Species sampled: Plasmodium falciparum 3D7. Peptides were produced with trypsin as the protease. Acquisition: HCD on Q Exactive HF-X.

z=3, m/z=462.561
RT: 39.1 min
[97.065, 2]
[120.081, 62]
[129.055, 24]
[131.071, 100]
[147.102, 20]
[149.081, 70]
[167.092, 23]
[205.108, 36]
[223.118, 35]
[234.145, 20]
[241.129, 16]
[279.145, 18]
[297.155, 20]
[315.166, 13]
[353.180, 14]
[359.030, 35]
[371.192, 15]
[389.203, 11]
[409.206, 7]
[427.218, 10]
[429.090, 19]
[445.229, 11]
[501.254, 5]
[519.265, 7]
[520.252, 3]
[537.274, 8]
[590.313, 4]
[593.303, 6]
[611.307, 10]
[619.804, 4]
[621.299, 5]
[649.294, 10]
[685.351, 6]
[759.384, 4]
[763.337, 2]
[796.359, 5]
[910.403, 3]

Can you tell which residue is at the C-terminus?
The residue is lysine (K).

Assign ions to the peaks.
y2 234.145
y5 590.313
y10(2+) 619.804
b4 520.252
b5 649.294
b6 796.359
b7 910.403
a5 621.299
immonium F 120.081

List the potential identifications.
FTRDEFNLESK
Estimated probability: 0.99

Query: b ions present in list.
b4, b5, b6 and b7.

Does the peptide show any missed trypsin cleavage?
The count is 1, after R3.